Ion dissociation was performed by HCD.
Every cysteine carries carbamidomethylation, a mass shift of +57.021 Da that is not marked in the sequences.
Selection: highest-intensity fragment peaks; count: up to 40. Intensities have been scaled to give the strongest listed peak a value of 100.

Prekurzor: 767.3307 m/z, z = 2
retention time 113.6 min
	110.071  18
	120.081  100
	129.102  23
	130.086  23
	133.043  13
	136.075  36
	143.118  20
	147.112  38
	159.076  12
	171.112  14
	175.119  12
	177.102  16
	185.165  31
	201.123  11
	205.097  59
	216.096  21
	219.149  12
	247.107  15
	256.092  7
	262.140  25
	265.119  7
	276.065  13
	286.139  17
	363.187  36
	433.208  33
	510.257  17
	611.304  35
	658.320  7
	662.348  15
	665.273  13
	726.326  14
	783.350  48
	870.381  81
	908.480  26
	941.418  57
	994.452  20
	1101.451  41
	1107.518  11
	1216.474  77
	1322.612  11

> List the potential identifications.
1. FGIDCASGDTFTDK (0.99)

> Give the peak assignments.
120.08 immonium F, 129.10 y1-H2O, 130.09 y1-NH3, 133.04 immonium C(cam), 143.12 int GI-CO, 147.11 y1, 159.08 int AS, 171.11 int GI, 177.10 a2, 205.10 b2, 216.10 int ASG, 262.14 y2, 276.07 int DC, 286.14 int GID, 363.19 y3, 433.21 b4, 510.26 y4, 611.30 y5, 726.33 y6, 783.35 y7, 870.38 y8, 941.42 y9, 1101.45 y10, 1216.47 y11

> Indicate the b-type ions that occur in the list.
b2 and b4.

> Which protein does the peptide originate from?
Elongation factor G, mitochondrial (GFM1, Q96RP9), residues 421 to 434.